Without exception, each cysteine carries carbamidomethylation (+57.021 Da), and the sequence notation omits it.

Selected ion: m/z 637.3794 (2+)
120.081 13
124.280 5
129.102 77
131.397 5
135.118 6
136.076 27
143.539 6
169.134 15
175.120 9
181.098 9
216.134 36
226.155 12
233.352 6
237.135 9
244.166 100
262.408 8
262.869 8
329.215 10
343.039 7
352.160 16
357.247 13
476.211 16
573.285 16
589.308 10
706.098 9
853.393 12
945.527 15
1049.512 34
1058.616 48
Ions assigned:
y2 +PK 244.166
y3 +L 357.247
y8 945.527
y9 +L 1058.616
b2 +SK 216.134
b3 +L 329.215
y1-H2O 129.102
y2-H2O 226.155
DFNV internal 476.211
imm. F 120.081
Proposed sequence: SKLDFNVILPK
Certainty: 0.90
Could also be: -
Mass error: +0.1 ppm
Cleavages seen: 4 of 10
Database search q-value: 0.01
Protein match: Antichymotrypsin-1-like isoform X6 (LOC113502733, A0A7E5WHV3)
Taxon: Trichoplusia ni
Order taken from the database: S1-K2, D4-I8, P10-K11

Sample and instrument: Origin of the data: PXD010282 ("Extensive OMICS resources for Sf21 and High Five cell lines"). Organisms in this study: Spodoptera frugiperda and Trichoplusia ni. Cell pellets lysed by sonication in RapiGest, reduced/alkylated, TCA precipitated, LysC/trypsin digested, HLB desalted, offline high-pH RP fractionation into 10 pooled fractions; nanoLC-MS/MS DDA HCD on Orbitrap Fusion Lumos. Sample details: strain: High Five; material: cells; extract: tryptic peptides, high pH reversed-phase prefractionated; method: MaxQuant Andromeda peak list, HCD FTMS. Protein digestion was performed with trypsin. Charge deconvolution was applied to those fragments whose charge was readable.